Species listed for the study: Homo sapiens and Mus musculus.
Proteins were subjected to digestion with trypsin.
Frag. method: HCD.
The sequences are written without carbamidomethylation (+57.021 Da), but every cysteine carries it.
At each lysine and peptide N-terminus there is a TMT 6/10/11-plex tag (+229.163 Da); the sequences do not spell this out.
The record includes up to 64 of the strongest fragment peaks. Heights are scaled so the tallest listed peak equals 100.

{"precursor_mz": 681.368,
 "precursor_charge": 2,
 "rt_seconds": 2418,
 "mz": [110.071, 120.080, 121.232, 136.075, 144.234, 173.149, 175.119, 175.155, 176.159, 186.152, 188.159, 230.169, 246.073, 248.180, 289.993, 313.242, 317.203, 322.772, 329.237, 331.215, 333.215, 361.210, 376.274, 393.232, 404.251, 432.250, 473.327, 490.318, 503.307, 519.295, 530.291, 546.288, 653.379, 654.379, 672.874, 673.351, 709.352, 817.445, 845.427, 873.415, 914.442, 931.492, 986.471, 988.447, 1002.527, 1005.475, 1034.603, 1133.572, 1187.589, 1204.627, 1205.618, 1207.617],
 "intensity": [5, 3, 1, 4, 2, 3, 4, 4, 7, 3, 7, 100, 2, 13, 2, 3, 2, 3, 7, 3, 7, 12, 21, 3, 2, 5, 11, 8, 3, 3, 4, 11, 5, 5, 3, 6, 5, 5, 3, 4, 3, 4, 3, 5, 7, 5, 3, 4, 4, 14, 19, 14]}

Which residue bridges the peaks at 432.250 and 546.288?
The difference is 114.038, which corresponds to asparagine (N), residue mass 114.043.

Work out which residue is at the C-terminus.
Lysine, symbol K.

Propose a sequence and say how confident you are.
MANYYNK
Match confidence: high, 99%

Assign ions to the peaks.
  230.169 cleaved tag
  376.274 y1
  361.210 b1
  546.288 b3
  490.318 y2
  333.215 a1
  709.352 b4
  432.250 b2
  653.379 y3
  136.075 immonium Y
  986.471 b6
  404.251 a2

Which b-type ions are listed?
b1, b2, b3, b4 and b6.